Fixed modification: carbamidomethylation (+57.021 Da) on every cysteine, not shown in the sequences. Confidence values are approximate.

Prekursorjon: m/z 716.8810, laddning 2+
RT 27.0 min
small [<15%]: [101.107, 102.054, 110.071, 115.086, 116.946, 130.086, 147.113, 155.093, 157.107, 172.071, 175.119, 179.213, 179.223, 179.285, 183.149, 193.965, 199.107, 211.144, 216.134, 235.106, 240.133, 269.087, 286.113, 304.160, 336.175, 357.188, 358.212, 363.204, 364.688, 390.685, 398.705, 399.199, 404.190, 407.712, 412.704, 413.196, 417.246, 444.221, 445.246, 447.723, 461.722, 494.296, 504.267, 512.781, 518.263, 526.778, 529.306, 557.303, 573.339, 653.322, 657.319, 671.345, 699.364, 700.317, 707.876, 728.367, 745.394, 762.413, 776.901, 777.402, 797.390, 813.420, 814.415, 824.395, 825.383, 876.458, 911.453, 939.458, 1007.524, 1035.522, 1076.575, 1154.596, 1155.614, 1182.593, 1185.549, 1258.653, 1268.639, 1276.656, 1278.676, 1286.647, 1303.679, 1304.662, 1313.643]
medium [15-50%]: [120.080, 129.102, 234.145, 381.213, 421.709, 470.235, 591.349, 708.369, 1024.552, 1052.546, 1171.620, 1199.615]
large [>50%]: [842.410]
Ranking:
#1 RAESLNGNPLFSK (high, 99%)
Backbone bonds with an ion: 11 of 12
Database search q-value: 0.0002
From protein: Ferrochelatase, mitochondrial (FECH, P22830)
Protein's organism: Homo sapiens
Measured neutral mass: 1431.747 Da
Ions assigned: imm. K (101.11), imm. E (102.05), imm. F (120.08), y(1)-H2O+ (129.10), y(1)-NH3+ (130.09), y(1)+ (147.11), internal NG (172.07), internal PL-CO (183.15), internal PL (211.14), y(2)-H2O+ (216.13), y(2)+ (234.15), internal FS (235.11), internal NGN (286.11), b(6)++ (336.18), b(3)+ (357.19), internal PLF (358.21), y(3)-H2O+ (363.20), b(7)++ (364.69), y(3)+ (381.21), internal LNGN (399.20), b(8)-H2O++ (412.70), b(8)-NH3++ (413.20), b(8)++ (421.71), b(4)+ (444.22), internal PLFS (445.25), b(9)-NH3++ (461.72), b(9)++ (470.24), y(4)+ (494.30), b(10)-NH3++ (518.26), b(10)++ (526.78), a(5)+ (529.31), b(5)+ (557.30), y(5)-H2O+ (573.34), y(5)+ (591.35), b(6)+ (671.35), precursor-H2O++ (707.88), precursor-NH3++ (708.37), b(7)+ (728.37), y(7)-NH3+ (745.39), y(7)+ (762.41), a(8)+ (814.42), b(8)-H2O+ (824.40), b(8)-NH3+ (825.38), b(8)+ (842.41), y(8)+ (876.46), b(9)+ (939.46), a(10)+ (1024.55), b(10)-NH3+ (1035.52), b(10)+ (1052.55), y(10)+ (1076.58), a(11)+ (1171.62), b(11)-NH3+ (1182.59), b(11)+ (1199.62), y(12)-H2O+ (1258.65), b(12)-H2O+ (1268.64), y(12)+ (1276.66), b(12)+ (1286.65)

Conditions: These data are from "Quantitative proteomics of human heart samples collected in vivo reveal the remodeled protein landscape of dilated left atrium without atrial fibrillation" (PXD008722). The biological material was derived from Homo sapiens. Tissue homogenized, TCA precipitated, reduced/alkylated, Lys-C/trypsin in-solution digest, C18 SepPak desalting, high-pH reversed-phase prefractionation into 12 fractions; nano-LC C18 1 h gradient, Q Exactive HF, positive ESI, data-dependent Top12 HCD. Sample details: material: right atrium biopsy; clinical group: mitral valve regurgitation; fraction: 7. The proteins were cleaved with trypsin. Fragmentation technique: HCD.